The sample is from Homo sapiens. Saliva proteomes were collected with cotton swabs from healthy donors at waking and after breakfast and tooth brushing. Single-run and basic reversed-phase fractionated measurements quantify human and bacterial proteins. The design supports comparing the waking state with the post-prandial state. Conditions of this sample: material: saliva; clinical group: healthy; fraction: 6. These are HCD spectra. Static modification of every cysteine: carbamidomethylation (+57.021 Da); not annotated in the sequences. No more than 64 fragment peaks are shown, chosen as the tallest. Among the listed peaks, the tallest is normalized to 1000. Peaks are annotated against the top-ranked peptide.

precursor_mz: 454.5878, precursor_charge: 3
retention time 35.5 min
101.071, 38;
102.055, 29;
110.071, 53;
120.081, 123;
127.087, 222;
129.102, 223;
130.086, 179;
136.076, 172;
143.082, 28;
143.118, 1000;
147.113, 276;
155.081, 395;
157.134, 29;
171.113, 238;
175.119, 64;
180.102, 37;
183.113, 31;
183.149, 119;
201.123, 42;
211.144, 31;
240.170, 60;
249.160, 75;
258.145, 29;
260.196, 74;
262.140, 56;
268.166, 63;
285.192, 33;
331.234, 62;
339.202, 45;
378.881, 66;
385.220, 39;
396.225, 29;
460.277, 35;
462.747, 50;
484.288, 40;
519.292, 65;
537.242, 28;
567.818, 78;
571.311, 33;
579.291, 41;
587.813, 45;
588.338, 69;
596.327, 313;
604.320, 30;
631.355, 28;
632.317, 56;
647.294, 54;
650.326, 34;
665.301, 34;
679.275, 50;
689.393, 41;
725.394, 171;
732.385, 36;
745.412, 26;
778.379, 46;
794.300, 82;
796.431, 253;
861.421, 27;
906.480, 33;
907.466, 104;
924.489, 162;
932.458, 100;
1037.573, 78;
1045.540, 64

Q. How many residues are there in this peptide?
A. A total of 13 residues.

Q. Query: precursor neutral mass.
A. 1360.742 Da, from (m/z − 1.00728) × 3.

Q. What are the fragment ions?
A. 101.071 = Imm-Q, 102.055 = Imm-E, 110.071 = Imm-H, 127.087 = GP-CO internal, 129.102 = y1-H2O, 130.086 = y1-NH3, 143.118 = a2, 147.113 = y1, 155.081 = GP internal, 171.113 = b2, 183.149 = PI-CO internal, 211.144 = PI internal, 260.196 = y2, 268.166 = GPI internal, 331.234 = y3, 339.202 = PIQ internal, 378.881 = y10^3, 396.225 = GPIQ internal, 460.277 = y4, 462.747 = y8^2, 519.292 = y9^2, 567.818 = y10^2, 571.311 = y5-NH3, 587.813 = y11-NH3^2, 588.338 = y5, 596.327 = y11^2, 725.394 = y6, 796.431 = y7, 906.480 = y8-H2O, 907.466 = y8-NH3, 924.489 = y8, 1037.573 = y9

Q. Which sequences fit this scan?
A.
1. AVGPIQAHQEALK	confident